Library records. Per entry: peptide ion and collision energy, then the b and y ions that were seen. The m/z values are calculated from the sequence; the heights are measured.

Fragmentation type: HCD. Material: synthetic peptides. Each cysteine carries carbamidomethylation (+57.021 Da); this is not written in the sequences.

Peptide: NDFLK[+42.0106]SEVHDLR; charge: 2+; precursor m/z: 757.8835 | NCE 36
[1285.69,10] <y10>
[1138.62,38] <y9>
[1025.54,71] <y8>
[855.43,86] <y7>
[768.40,19] <y6>
[643.35,2] <y10(2+)>
[639.36,24] <y5>
[569.81,2] <y9(2+)>
[540.29,19] <y4>
[513.27,7] <y8(2+)>
[490.23,5] <b4>
[403.23,12] <y3>
[377.15,72] <b3>
[288.20,100] <y2>
[230.08,54] <b2>
[175.12,21] <y1>

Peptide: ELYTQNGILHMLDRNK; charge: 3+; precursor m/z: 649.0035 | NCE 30
[1310.70,2] <y11>
[1026.55,11] <y8>
[913.47,14] <y7>
[908.48,2] <y15(2+)>
[851.94,87] <y14(2+)>
[842.93,14] <b14(2+)>
[776.41,14] <y6>
[770.41,100] <y13(2+)>
[719.88,45] <y12(2+)>
[655.85,59] <y11(2+)>
[645.37,9] <y5>
[598.83,20] <y10(2+)>
[570.32,2] <y9(2+)>
[532.28,6] <y4>
[513.78,11] <y8(2+)>
[457.24,8] <y7(2+)>
[417.26,12] <y3>
[406.20,1] <b3>
[261.16,2] <y2>
[243.13,21] <b2>
[147.11,7] <y1>

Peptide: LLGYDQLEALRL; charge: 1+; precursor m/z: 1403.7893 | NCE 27
[1290.71,43] <y11>
[1272.69,16] <b11>
[1177.62,6] <y10>
[1116.59,4] <b10>
[1003.51,6] <b9>
[932.47,5] <b8>
[842.51,100] <y7>
[803.43,5] <b7>
[472.32,22] <y4>
[401.29,3] <y3>
[288.20,3] <y2>

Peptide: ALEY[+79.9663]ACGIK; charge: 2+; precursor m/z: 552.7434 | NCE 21
[958.37,9] <b8>
[920.36,100] <y7>
[845.29,2] <b7>
[791.32,36] <y6>
[788.27,2] <b6>
[628.24,3] <b5>
[557.20,7] <b4>
[548.29,11] <y5>
[517.22,33] <y8(2+)>
[477.25,7] <y4>
[460.68,50] <y7(2+)>
[317.22,4] <y3>
[314.17,10] <b3>
[185.13,50] <b2>
[147.11,9] <y1>

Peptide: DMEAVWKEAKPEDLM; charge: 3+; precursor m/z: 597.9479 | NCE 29
[1246.61,3] <y10>
[1188.57,3] <b10>
[989.44,2] <b8>
[932.44,9] <y8>
[838.90,4] <y14(2+)>
[821.89,8] <b14(2+)>
[803.40,5] <y7>
[773.38,88] <y13(2+)>
[765.35,47] <b13(2+)>
[732.30,4] <b6>
[708.86,29] <y12(2+)>
[707.84,5] <b12(2+)>
[673.34,9] <y11(2+)>
[623.81,14] <y10(2+)>
[604.26,12] <y5>
[546.22,17] <b5>
[530.77,5] <y9(2+)>
[447.15,36] <b4>
[376.12,25] <b3>
[263.14,11] <y2>
[247.07,34] <b2>
[150.06,100] <y1>

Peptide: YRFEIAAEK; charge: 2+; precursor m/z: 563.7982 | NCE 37
[980.48,37] <b8>
[851.44,71] <b7>
[807.42,8] <y7>
[780.40,95] <b6>
[709.37,56] <b5>
[660.36,2] <y6>
[596.28,89] <b4>
[531.31,6] <y5>
[467.24,5] <b3>
[426.22,1] <b7(2+)>
[418.23,14] <y4>
[390.71,6] <b6(2+)>
[355.19,4] <b5(2+)>
[347.19,25] <y3>
[320.17,19] <b2>
[298.64,6] <b4(2+)>
[276.16,30] <y2>
[147.11,100] <y1>

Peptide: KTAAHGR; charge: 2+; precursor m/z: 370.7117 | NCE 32
[612.32,100] <y6>
[511.27,72] <y5>
[440.24,22] <y4>
[369.20,16] <y3>
[306.66,4] <y6(2+)>
[256.14,4] <y5(2+)>
[232.14,9] <y2>
[230.15,2] <b2>
[220.62,4] <y4(2+)>
[175.12,16] <y1>

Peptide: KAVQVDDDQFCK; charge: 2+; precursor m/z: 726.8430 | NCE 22
[1324.58,84] <y11>
[1306.57,46] <b11>
[1253.55,64] <y10>
[1154.48,72] <y9>
[1146.54,54] <b10>
[1026.42,78] <y8>
[999.47,18] <b9>
[927.35,100] <y7>
[871.42,73] <b8>
[812.32,62] <y6>
[756.39,75] <b7>
[697.30,73] <y5>
[662.80,19] <y11(2+)>
[653.79,17] <b11(2+)>
[641.36,59] <b6>
[627.28,26] <y10(2+)>
[582.27,99] <y4>
[573.77,18] <b10(2+)>
[526.33,50] <b5>
[454.21,28] <y3>
[427.27,16] <b4>
[307.14,65] <y2>
[299.21,47] <b3>
[200.14,31] <b2>
[147.11,31] <y1>